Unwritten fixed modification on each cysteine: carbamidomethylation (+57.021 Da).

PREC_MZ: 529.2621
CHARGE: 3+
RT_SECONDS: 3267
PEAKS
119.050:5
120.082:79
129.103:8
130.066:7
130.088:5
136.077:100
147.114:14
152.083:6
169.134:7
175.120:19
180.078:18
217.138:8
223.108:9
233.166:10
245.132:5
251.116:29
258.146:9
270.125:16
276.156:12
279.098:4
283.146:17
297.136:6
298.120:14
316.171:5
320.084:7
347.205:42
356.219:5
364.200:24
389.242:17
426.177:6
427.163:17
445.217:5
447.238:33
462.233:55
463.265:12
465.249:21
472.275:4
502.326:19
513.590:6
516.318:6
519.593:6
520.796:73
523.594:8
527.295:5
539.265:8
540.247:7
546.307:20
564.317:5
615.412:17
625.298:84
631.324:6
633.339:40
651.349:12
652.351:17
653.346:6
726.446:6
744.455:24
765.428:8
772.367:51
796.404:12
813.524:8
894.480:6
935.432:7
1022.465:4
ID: (+42.01)-HALTVSYFYDATR
ID confidence: 0.99
Chemical formula: C73H104N18O22
Calculated mass: 1584.7573 Da
Explained peaks:
120.082  imm F
136.077  imm Y
152.083  a1
175.120  y1
180.078  b1
223.108  y4-NH3++
251.116  b2
279.098  int. YD
347.205  y3
364.200  b3
447.238  b4-H2O
462.233  y4
465.249  b4
546.307  b5-H2O
564.317  b5
625.298  y5
633.339  b6-H2O
651.349  b6
772.367  y6
796.404  b7-H2O
935.432  y7
1022.465  y8

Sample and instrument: Organism: Homo sapiens. The peptides result from digestion with trypsin. Fragmented by HCD.